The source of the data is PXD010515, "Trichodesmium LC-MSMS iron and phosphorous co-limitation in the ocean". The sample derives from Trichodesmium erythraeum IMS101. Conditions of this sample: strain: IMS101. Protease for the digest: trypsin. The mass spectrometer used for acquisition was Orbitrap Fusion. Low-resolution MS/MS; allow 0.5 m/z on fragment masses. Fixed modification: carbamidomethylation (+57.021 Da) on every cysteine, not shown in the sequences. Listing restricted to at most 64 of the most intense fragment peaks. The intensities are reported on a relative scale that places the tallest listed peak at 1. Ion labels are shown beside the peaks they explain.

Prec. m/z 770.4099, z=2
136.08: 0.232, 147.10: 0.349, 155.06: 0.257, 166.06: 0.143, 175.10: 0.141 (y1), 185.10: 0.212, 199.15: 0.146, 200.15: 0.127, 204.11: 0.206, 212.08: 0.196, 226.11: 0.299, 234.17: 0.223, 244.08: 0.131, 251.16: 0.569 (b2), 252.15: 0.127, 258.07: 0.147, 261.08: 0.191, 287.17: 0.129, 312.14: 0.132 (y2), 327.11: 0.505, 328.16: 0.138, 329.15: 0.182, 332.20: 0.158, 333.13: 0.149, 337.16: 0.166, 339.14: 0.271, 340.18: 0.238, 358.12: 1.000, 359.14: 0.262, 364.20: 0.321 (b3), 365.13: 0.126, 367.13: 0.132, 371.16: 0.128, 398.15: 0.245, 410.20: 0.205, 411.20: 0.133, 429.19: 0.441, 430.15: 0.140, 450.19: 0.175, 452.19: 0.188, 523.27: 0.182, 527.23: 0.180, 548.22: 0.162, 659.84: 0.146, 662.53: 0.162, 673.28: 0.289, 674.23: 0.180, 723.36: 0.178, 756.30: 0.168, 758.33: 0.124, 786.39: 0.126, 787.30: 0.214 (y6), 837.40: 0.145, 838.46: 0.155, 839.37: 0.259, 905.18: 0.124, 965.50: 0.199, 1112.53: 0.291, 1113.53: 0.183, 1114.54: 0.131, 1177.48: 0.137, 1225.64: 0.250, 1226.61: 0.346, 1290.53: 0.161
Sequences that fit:
- LHLFELLQSM(+15.99)HR (90%)
Modifications: oxidation on M10; Formula: C69H110N20O18S; Monoisotopic mass: 1538.8028 Da; Protein: Methyltransferase type 11 (Tery_2390, Q112G6); Position in protein: 291-302; Residues the ladder does not order: L1-H2, F4-L6, L7-M10